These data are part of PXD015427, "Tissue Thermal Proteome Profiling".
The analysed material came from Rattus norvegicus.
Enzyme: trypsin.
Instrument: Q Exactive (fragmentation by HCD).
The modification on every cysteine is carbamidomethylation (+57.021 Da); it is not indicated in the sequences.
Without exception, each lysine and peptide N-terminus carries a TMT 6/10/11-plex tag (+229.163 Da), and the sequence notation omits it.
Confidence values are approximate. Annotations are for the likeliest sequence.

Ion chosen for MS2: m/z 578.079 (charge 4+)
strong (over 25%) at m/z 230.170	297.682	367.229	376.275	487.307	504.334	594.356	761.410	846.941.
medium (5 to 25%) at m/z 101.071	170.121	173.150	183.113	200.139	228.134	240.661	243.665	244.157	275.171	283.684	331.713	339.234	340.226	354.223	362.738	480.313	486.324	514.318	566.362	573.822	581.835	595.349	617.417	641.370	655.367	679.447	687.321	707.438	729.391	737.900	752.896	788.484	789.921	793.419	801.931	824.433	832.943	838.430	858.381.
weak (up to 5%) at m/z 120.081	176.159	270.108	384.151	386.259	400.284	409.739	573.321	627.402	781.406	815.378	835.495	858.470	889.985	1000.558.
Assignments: 101.07 Q immonium, 120.08 F immonium, 200.14 int(LN-CO), 228.13 int(LN), 230.17 cleaved tag, 240.66 b2++, 244.16 y2-NH3++, 270.11 int(PN[Deamidated]G), 297.68 b3++, 339.23 a1, 354.22 b4++, 367.23 b1, 376.28 y1, 384.15 int(PN[Deamidated]GN), 409.74 b5-NH3++, 480.31 b2, 486.32 y2-H2O, 487.31 y2-NH3, 504.33 y2, 566.36 a3, 573.32 b8-NH3++, 573.82 precursor-NH3++++, 581.84 b8++, 594.36 b3, 617.42 y3, 655.37 b9++, 679.45 a4, 707.44 b4, 729.39 y11-NH3++, 737.90 y11++, 752.90 b11-NH3++, 761.41 b11++, 781.41 b12-NH3++, 788.48 y5, 789.92 b12++, 793.42 y12-NH3++, 801.93 y12++, 835.50 b5, 838.43 b13-NH3++, 846.94 b13++, 858.47 y13++, 1000.56 y7
Proposed sequence: HLNLQGNRFPN[Deamidated]GNIQK
P(correct): 0.98
Modified residues: deamidation on N11
Cleavages seen: 12 of 15
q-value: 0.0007
Source protein: CD180 molecule (Cd180, A0ABK0LDN3)
Location: 474-489
Order not fixed by the main ion series: G6-R8, P10-N11